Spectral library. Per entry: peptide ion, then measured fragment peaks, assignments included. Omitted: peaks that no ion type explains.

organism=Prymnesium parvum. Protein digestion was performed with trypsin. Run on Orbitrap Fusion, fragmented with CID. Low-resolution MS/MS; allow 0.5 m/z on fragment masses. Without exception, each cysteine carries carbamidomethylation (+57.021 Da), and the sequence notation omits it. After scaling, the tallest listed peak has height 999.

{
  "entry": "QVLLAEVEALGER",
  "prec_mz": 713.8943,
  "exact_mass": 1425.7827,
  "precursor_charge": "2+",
  "mass_to_charge": [324.16, 341.35, 361.18, 437.30, 454.26, 474.35, 525.17, 545.24, 637.35, 674.39, 675.39, 705.34, 753.50, 773.35, 902.37, 973.50, 1086.59, 1181.70],
  "height": [133, 999, 280, 97, 104, 121, 74, 148, 83, 310, 86, 765, 132, 230, 208, 249, 106, 75],
  "ann": ["b3-NH3", "b3", "y3", "b4-NH3", "b4", "y4", "b5", "y5", "b6-NH3", "y6", "y6 iso1", "parent-H2O++", "b7", "y7", "y8", "y9", "y10", "y11-H2O"]
}
Est. probability: 99%

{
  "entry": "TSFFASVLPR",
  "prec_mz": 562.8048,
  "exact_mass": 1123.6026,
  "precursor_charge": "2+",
  "mass_to_charge": [272.07, 318.20, 336.22, 385.37, 468.74, 484.29, 553.79, 571.38, 642.39, 722.37, 789.52, 853.41, 936.58],
  "height": [367, 295, 104, 257, 188, 161, 999, 335, 354, 171, 281, 68, 165],
  "ann": ["y2", "b3-H2O", "b3", "y3", "y8++", "y4", "parent-H2O++", "y5", "y6", "b7-H2O", "y7", "b8", "y8"]
}
Est. probability: 99%

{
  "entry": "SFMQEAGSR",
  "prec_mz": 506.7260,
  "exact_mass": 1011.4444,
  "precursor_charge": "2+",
  "mass_to_charge": [175.15, 207.15, 235.11, 244.11, 260.11, 262.09, 319.19, 366.13, 389.60, 390.22, 494.17, 497.78, 519.30, 520.25, 623.21, 647.28, 677.16, 694.22, 751.32, 778.38, 779.37, 838.32],
  "height": [175, 704, 709, 87, 232, 467, 721, 308, 623, 831, 230, 972, 476, 161, 248, 718, 90, 219, 69, 999, 576, 126],
  "ann": ["y1", "a2", "b2", "y2-H2O", "y5++", "y2", "y3", "b3", "y7++", "y4", "b4", "parent-H2O++", "y5", "y5 iso1", "b5", "y6", "b6-NH3", "b6", "b7", "y7", "y7 iso1", "b8"]
}
Est. probability: 99%

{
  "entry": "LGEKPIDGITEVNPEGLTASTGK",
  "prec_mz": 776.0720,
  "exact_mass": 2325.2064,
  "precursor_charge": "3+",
  "mass_to_charge": [392.21, 463.22, 480.70, 537.74, 564.27, 577.34, 587.33, 626.84, 683.84, 702.41, 734.57, 753.39, 810.44, 825.46, 923.58, 942.55, 960.55, 968.08, 1074.63, 1153.63, 1173.76, 1174.67, 1252.70, 1253.81, 1366.68],
  "height": [73, 49, 217, 94, 129, 98, 41, 260, 430, 48, 158, 93, 60, 41, 226, 29, 999, 35, 589, 125, 88, 28, 155, 26, 98],
  "ann": ["y4", "y5", "y10++", "y11++", "y6", "b11++", "y12++", "b12++", "b13++", "y14++", "y8", "b7", "b8", "b16++", "b9", "y10-H2O", "y10", "b19++", "y11", "b11", "y12", "y12 iso1", "b12", "b12 iso1", "b13"]
}
Est. probability: 99%

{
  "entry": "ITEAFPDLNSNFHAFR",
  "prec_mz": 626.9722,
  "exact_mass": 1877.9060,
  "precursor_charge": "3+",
  "mass_to_charge": [187.18, 215.17, 326.19, 344.21, 397.16, 415.18, 416.08, 534.35, 544.26, 553.27, 562.34, 563.35, 621.15, 659.81, 732.92, 768.46, 832.91, 883.38],
  "height": [50, 158, 102, 28, 28, 128, 21, 67, 216, 49, 308, 56, 126, 411, 524, 299, 999, 197],
  "ann": ["a2", "b2", "b3-H2O", "b3", "b4-H2O", "b4", "b4 iso1", "a5", "b5-H2O or y9-H2O++", "y9++", "b5", "b5 iso1", "parent-H2O+++", "y11++", "y12++", "y13++", "y14++", "y15++"]
}
Est. probability: 99%